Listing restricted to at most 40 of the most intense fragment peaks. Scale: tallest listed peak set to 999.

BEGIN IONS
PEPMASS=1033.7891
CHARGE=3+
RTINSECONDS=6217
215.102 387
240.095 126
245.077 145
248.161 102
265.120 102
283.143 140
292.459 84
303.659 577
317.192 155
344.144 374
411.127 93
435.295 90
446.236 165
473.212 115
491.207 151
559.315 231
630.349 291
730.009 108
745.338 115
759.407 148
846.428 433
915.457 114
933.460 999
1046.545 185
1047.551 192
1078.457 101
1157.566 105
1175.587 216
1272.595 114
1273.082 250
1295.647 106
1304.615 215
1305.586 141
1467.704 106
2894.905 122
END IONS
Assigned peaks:
317.192,y3
446.236,y4
559.315,y5
630.349,y6
759.407,y7
846.428,y8
933.460,y9
1046.545,y10
1175.587,y11
1304.615,y12
1467.704,y13
215.102,b2
344.144,b3
491.207,b4
915.457,y9-H2O
1157.566,y11-H2O
245.077,int DE
1047.551,y10 M+1
Suggested sequence: VDEFPLC(cam)GHM(ox)VSDEYEQ(deam)LSSEALEAAR (very likely, 95%)
Matched intensity: 65% | Cleavages seen: 14 of 26 | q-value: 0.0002 | Protein: Large ribosomal subunit protein uL16 (RPL10, P27635) | Residues: 43-69 | Species: Homo sapiens | Observed mass: 3098.345 Da

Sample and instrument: The study covers Caenorhabditis elegans and Homo sapiens. Protease: trypsin. Acquisition: HCD on Q Exactive HF.